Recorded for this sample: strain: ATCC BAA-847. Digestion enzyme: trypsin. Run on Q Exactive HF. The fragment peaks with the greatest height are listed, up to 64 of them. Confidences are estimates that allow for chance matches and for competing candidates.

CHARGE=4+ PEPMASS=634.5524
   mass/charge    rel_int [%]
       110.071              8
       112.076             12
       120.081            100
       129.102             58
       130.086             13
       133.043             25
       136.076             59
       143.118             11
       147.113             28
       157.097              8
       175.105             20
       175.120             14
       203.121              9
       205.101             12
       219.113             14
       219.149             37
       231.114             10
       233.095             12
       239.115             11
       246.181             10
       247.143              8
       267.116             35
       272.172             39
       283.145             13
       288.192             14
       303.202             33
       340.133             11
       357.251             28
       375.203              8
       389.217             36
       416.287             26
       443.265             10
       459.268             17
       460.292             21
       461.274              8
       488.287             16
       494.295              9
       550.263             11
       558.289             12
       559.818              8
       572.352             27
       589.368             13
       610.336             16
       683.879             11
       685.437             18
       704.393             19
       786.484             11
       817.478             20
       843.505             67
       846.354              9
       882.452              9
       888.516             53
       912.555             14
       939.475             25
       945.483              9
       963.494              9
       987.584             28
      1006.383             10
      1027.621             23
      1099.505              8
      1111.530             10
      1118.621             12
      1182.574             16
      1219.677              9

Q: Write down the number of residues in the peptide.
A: It contains 21 residues.

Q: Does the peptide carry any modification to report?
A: Yep: carbamidomethylation on C5 and carbamidomethylation on C8.

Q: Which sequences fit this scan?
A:
- FVTHC[Carbamidomethyl]NSC[Carbamidomethyl]YFTMVAIDKEGKK - firm

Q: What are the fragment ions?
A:
mz,ion
110.071,immonium H
120.081,immonium F
129.102,y1-H2O
130.086,y1-NH3
133.043,immonium C(cam)
136.076,immonium Y
147.113,y1
219.149,a2
247.143,b2
443.265,y4-H2O
461.274,y4
494.295,y9(2+)
559.818,y10(2+)
589.368,y5
610.336,y11(2+)
683.879,y12(2+)
704.393,y6
817.478,y7
846.354,b7
888.516,y8
987.584,y9
1006.383,b8
1118.621,y10
1219.677,y11

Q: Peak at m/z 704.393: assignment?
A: The signal at m/z 704.393 is annotated y6: the last 6 residues (DKEGKK), charge 1+.

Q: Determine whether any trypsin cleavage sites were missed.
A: Yes; the enzyme missed 2, after K17 and K20.

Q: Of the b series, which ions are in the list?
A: b2, b7 and b8.

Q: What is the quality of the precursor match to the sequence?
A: That is an error of +1.9 ppm, since the calculated m/z is 634.5512.